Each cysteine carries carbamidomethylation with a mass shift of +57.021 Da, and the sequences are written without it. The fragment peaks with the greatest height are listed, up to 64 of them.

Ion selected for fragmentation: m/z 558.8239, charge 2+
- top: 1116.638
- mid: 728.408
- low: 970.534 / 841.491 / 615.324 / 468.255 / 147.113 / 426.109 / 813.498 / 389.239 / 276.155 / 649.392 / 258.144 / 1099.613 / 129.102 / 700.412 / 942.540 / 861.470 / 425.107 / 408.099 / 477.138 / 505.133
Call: RVPDFILEK
Estimated probability: 99%
Mods: none
Elemental formula: C52H85N13O14
Calculated monoisotopic mass: 1115.6339 Da
Matched intensity: 94%
Backbone bonds with an ion: 6 of 8
Species: Homo sapiens
Precursor neutral mass: 1115.633 Da
Stretches of unproven order: R1-V2, P3-D4
Marked peaks: 129.102 [y1-18], 147.113 [y1], 258.144 [y2-18], 276.155 [y2], 389.239 [y3], 468.255 [b4], 615.324 [b5], 649.392 [y5], 700.412 [a6], 728.408 [b6], 813.498 [a7], 841.491 [b7], 861.470 [y7], 942.540 [a8], 970.534 [b8], 1116.638 [precursor]

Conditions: The sample derives from Homo sapiens. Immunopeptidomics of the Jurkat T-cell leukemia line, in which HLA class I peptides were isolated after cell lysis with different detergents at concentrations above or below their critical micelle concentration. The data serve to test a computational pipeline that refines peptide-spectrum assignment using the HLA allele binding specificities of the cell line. Conditions of this sample: strain: Jurkat; material: cells; health: T-cell acute lymphoblastic leukemia; treatment: lysis with Triton X-100; dose: 0.113% (w/v); detergent concentration: high relative to critical micelle concentration; extract: HLA class I immunoprecipitation (W6/32); fraction: pooled odd fractions. The peptides were not produced by a protease digestion step. What were the spectra measured on? Orbitrap Fusion Lumos.